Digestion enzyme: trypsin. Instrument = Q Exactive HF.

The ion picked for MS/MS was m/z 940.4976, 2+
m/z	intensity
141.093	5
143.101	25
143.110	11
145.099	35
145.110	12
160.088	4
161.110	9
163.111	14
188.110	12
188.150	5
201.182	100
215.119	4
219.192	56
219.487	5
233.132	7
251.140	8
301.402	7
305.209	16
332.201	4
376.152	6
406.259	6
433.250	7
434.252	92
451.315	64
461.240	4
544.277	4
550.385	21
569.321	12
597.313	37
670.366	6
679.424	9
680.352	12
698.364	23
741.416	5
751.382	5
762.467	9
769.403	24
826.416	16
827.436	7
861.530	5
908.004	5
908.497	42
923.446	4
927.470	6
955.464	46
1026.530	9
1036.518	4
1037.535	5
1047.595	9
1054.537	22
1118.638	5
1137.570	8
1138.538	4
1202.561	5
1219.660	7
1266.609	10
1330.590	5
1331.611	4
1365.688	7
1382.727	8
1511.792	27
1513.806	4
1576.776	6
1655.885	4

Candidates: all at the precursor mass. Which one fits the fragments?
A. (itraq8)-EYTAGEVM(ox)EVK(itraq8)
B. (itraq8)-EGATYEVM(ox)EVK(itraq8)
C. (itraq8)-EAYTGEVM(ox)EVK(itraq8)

(itraq8)-EYTAGEVM(ox)EVK(itraq8), option A. b and y ions that find a matching peak: 11 for A, 8 for B and 9 for C.

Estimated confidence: 99%
Identified fragments: [(305.209, "cleaved tag"), (376.152, "internal EVM(ox)"), (406.259, "a1"), (434.252, "b1"), (451.315, "y1"), (550.385, "y2"), (569.321, "a2"), (597.313, "b2"), (670.366, "a3"), (679.424, "y3"), (680.352, "b3-H2O"), (698.364, "b3"), (751.382, "b4-H2O"), (762.467, "y4-CH4SO"), (769.403, "b4"), (826.416, "b5"), (861.530, "y5-CH4SO"), (908.497, "y5-NH3"), (927.470, "a6"), (955.464, "b6"), (1026.530, "a7"), (1036.518, "b7-H2O"), (1037.535, "y6-NH3"), (1047.595, "y7-CH4SO"), (1054.537, "b7"), (1137.570, "b8-CH4SO"), (1266.609, "b9-CH4SO"), (1330.590, "b9")]